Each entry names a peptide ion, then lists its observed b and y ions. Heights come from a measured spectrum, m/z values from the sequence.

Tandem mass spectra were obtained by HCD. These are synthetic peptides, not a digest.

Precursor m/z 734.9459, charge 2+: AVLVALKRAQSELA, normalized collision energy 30
171.113	51	b2
203.139	12	y2
284.197	100	b3
383.265	27	b4
419.214	3	y4
454.302	23	b5
508.298	5	y9²⁺
525.843	6	b10²⁺
543.817	15	y10²⁺
547.272	2	y5
567.386	7	b6
569.359	5	b11²⁺
593.351	31	y11²⁺
633.880	39	b12²⁺
649.893	49	y12²⁺
690.422	36	b13²⁺
699.427	18	y13²⁺
774.410	25	y7
851.583	8	b8
902.505	31	y8
922.620	4	b9
1015.589	32	y9
1050.678	5	b10
1086.627	65	y10
1137.710	2	b11
1185.695	29	y11
1266.753	4	b12
1298.779	14	y12

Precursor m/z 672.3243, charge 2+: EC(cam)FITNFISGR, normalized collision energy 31
175.119	4	y1
232.140	5	y2
290.081	30	b2
319.172	20	y3
432.257	14	y4
437.149	13	b3
550.233	1	b4
579.325	16	y5
693.368	31	y6
794.416	100	y7
907.500	40	y8
1054.568	47	y9

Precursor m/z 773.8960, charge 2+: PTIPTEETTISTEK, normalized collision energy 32
147.113	3	y1
199.108	54	b2
276.155	3	y2
312.192	7	b3
377.203	4	y3
464.235	15	y4
577.319	6	y5
618.304	25	y11²⁺
674.846	4	y12²⁺
678.367	7	y6
779.415	9	y7
908.457	8	y8
1037.500	12	y9
1138.547	15	y10
1235.600	100	y11
1348.684	5	y12
1449.732	3	y13

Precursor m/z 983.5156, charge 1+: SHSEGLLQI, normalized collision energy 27
225.098	20	b2
260.160	10	y2
312.130	10	b3
373.245	5	y3
441.173	18	b4
498.194	23	b5
543.350	2	y5
611.278	100	b6
672.393	4	y6
724.362	95	b7
759.425	9	y7
852.421	71	b8
896.484	5	y8

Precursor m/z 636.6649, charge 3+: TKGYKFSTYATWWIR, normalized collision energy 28
175.119	22	y1
230.150	43	b2
287.171	3	b3
288.203	21	y2
330.684	14	y4²⁺
363.203	3	b6²⁺
381.208	14	y5²⁺
406.719	4	b7²⁺
416.727	5	y6²⁺
450.235	13	b4
457.243	11	b8²⁺
474.282	81	y3
498.259	7	y7²⁺
538.774	16	b9²⁺
574.293	19	b10²⁺
578.330	8	b5
624.817	13	b11²⁺
660.362	83	y4
717.856	5	b12²⁺
725.398	5	b6
729.880	15	y11²⁺
761.409	100	y5
810.896	3	b13²⁺
811.412	6	y12²⁺
812.430	7	b7
832.446	81	y6
839.922	92	y13²⁺
903.970	4	y14²⁺
913.478	14	b8
995.510	28	y7
1076.541	9	b9
1096.557	9	y8
1147.578	12	b10
1183.589	13	y9
1248.626	8	b11
1330.658	12	y10
1458.753	1	y11

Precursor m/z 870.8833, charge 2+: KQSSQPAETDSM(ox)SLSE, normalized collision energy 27
148.060	8	y1
235.092	48	y2
257.161	5	b2
344.193	7	b3
348.177	7	y3
431.225	6	b4
435.209	11	y4
559.283	100	b5
580.265	6	b11²⁺
582.244	5	y5
653.783	8	b12²⁺
669.276	7	y6
697.299	26	b13²⁺
727.373	24	b7
753.841	15	b14²⁺
797.357	21	b15²⁺
856.416	47	b8
885.351	9	y8
957.464	17	b9
1014.393	6	y9
1072.491	16	b10
1159.523	8	b11
1182.483	38	y11
1306.558	8	b12
1310.542	3	y12
1393.590	8	b13

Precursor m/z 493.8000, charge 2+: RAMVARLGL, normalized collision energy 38
132.102	29	y1
189.123	52	y2
228.146	7	b2
229.631	1	b4²⁺
265.149	5	b5²⁺
302.207	10	y3
343.200	73	b6²⁺
359.186	20	b3
399.742	5	b7²⁺
428.253	11	b8²⁺
458.254	75	b4
628.414	32	y6
759.455	75	y7
830.492	100	y8

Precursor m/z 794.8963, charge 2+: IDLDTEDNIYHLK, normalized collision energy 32
147.113	16	y1
229.118	100	b2
260.197	23	y2
342.202	9	b3
397.256	52	y3
457.229	9	b4
558.277	5	b5
560.319	46	y4
566.785	11	y9²⁺
624.299	11	y10²⁺
673.403	13	y5
680.841	12	y11²⁺
738.354	8	y12²⁺
787.446	23	y6
902.473	42	y7
916.389	8	b8
1031.516	38	y8
1132.563	54	y9
1247.590	63	y10
1329.596	7	b11
1360.674	21	y11
1475.701	15	y12

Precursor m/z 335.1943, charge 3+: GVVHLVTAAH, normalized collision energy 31
156.077	100	y1
157.097	7	b2
227.114	24	y2
298.151	12	y3
374.709	24	y7²⁺
393.224	5	b4
399.199	19	y4
424.243	5	y8²⁺
424.753	2	b9²⁺
498.267	15	y5
506.309	5	b5
611.351	16	y6

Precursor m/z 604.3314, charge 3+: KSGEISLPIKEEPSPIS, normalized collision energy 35
106.050	19	y1
216.134	4	b2
219.134	5	y2
301.661	3	b6²⁺
316.187	29	y3
402.198	8	b4
406.729	3	b8²⁺
463.271	2	b9²⁺
500.271	7	y5
515.282	22	b5
591.840	8	b11²⁺
602.314	31	b6
656.361	56	b12²⁺
704.888	6	b13²⁺
705.398	4	y13²⁺
715.398	89	b7
748.404	100	b14²⁺
796.930	2	b15²⁺
812.451	5	b8
853.472	2	b16²⁺
886.452	3	y8
925.535	35	b9
1053.630	4	b10
1096.589	5	y10
1182.673	2	b11
1311.715	3	b12

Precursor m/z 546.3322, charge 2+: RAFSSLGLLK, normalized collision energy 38
147.113	52	y1
260.197	25	y2
331.685	1	b6²⁺
360.195	3	b7²⁺
373.281	2	y3
375.214	1	b3
430.302	3	y4
462.246	2	b4
543.386	1	y5
549.278	22	b5
662.362	7	b6
719.383	100	b7
832.468	64	b8
935.556	2	y9
945.552	14	b9